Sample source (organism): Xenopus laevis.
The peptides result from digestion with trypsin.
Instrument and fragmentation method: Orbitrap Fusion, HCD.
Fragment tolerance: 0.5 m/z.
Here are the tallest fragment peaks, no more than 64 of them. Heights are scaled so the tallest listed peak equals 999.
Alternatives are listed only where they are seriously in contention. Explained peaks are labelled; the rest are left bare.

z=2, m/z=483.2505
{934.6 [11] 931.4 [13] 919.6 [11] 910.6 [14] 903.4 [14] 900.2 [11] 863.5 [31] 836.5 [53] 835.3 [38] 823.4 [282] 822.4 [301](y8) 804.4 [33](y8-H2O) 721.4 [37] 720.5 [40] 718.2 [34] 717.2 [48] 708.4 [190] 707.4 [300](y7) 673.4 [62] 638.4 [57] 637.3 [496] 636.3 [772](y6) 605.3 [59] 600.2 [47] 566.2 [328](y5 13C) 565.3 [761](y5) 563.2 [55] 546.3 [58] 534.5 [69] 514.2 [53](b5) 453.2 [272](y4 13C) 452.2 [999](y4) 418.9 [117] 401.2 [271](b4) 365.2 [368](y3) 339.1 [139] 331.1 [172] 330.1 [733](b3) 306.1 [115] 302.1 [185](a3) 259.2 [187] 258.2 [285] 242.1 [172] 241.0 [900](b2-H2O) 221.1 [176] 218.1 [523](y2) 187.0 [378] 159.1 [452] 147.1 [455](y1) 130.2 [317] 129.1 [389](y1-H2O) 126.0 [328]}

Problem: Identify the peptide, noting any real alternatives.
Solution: [+42.0106]-TDAAISFAK
Certainty: confident

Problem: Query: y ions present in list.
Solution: y1, y2, y3, y4, y5, y6, y7 and y8.

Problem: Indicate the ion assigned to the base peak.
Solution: m/z 452.2 is y4: the last 4 residues (SFAK), charge 1+.

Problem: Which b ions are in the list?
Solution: b3, b4 and b5.